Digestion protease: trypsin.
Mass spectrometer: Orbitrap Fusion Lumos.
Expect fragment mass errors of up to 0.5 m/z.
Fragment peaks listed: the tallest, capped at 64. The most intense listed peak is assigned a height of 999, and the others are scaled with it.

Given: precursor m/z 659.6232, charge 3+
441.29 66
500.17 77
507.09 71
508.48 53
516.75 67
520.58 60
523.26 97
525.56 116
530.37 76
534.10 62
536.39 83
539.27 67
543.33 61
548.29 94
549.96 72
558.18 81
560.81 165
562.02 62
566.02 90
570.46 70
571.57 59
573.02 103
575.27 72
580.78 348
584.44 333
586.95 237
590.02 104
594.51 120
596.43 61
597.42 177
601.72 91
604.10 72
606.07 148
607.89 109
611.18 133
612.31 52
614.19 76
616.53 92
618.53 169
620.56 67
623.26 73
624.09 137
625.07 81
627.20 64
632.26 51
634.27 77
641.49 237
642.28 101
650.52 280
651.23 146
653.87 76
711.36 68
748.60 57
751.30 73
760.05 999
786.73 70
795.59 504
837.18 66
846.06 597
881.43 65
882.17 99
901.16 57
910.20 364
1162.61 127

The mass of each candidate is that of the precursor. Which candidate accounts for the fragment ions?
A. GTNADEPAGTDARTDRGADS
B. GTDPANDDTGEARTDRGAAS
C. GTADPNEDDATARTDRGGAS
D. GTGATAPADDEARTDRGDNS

D, i.e. GTGATAPADDEARTDRGDNS. Matched fragment ions of the b and y series: 4 for A, 8 for B, 4 for C and 10 for D.

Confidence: high
Fragment matches: 760.05 -> y14++, 846.06 -> y16++, 795.59 -> y15++, 910.20 -> y18++, 586.95 -> b18+++, 618.53 -> y11++, 560.81 -> y10++, 548.29 -> y5+, 711.36 -> y13++, 441.29 -> b6-H2O+, 881.43 -> y17++, 627.20 -> b8+